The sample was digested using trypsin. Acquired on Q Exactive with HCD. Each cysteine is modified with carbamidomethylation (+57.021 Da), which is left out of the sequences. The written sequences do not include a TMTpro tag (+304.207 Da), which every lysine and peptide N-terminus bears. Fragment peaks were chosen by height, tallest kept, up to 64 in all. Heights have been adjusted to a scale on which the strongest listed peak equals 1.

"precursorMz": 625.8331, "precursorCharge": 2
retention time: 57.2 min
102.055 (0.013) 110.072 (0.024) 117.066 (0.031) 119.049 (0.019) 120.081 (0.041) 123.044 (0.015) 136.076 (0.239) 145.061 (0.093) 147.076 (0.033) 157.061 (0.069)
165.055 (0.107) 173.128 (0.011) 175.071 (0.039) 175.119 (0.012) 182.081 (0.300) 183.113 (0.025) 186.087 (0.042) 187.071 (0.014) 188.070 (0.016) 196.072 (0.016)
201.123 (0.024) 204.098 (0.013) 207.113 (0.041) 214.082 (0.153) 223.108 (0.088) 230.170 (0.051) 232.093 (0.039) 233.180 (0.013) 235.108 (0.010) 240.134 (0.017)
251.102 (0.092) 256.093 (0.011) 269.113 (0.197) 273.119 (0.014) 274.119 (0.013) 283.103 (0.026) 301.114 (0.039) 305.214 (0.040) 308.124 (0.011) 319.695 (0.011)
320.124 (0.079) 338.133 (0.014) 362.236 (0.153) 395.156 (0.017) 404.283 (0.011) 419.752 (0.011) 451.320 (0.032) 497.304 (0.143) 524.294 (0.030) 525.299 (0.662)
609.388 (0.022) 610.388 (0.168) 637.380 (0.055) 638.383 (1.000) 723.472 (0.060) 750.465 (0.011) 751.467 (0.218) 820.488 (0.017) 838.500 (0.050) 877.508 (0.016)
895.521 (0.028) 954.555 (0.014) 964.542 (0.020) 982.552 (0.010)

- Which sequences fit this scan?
  GYLISGSSY
Conf.: 0.99
Other candidates: none

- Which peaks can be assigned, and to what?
  182.081 = y1, 269.113 = y2, 362.236 = b1, 525.299 = b2, 638.383 = b3, 751.467 = b4, 838.500 = b5, 895.521 = b6, 982.552 = b7, 251.102 = y2-H2O, 338.133 = y3-H2O, 395.156 = y4-H2O, 820.488 = b5-H2O, 877.508 = b6-H2O, 964.542 = b7-H2O, 497.304 = a2, 610.388 = a3, 723.472 = a4, 954.555 = a7, 117.066 = int SG-CO, 145.061 = int SG, 147.076 = int SS-CO, 157.061 = int SS-H2O, 173.128 = int IS-CO, 175.071 = int SS, 183.113 = int IS-H2O, 201.123 = int IS, 214.082 = int SGS-H2O, 232.093 = int SGS, 136.076 = imm Y, 305.214 = cleaved tag

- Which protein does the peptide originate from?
  Cullin-associated NEDD8-dissociated protein 1 (CAND1, Q86VP6), residues 972 to 980.

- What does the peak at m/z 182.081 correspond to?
  The ion y1 gives the peak at m/z 182.081; it corresponds to the last residue (Y), charge 1+.